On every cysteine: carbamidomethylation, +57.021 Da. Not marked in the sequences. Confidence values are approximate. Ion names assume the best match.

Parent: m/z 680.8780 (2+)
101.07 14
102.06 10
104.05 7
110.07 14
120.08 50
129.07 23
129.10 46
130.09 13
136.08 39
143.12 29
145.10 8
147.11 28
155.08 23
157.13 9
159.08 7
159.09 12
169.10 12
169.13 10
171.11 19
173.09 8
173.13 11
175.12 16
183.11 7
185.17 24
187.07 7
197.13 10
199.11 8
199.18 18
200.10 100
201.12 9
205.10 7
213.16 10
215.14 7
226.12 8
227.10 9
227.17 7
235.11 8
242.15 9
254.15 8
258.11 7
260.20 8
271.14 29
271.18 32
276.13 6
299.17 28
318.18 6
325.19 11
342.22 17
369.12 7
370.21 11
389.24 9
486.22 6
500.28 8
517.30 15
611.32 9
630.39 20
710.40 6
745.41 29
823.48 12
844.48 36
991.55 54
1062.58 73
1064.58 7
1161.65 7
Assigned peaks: 147.11 (y1 +K) | 260.20 (y2 +L) | 389.24 (y3 +E) | 517.30 (y4 +Q) | 630.39 (y5 +I) | 745.41 (y6 +D) | 844.48 (y7 +V) | 991.55 (y8 +F) | 1062.58 (y9 +A) | 1161.65 (y10 +V) | 129.07 (b2 +GA) | 200.10 (b3 +A) | 299.17 (b4 +V) | 370.21 (b5 +A) | 129.10 (y1-H2O) | 130.09 (y1-NH3) | 500.28 (y4-NH3) | 101.07 (a2) | 271.18 (a4) | 342.22 (a5) | 143.12 (int. AV-CO) | 171.11 (int. AV) | 242.15 (int. IQ) | 258.11 (int. QE) | 318.18 (int. VAF) | 486.22 (int. DIQE) | 102.06 (Imm-E) | 120.08 (Imm-F)
Proposed peptides: {"GAAVAFVDIQELK": 0.99}
Theoretical neutral mass: 1359.7398 Da; Intensity explained: 63%; Bond coverage: 11 of 12; Residues whose order the peaks leave open: G1-A2

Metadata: The protease used was trypsin.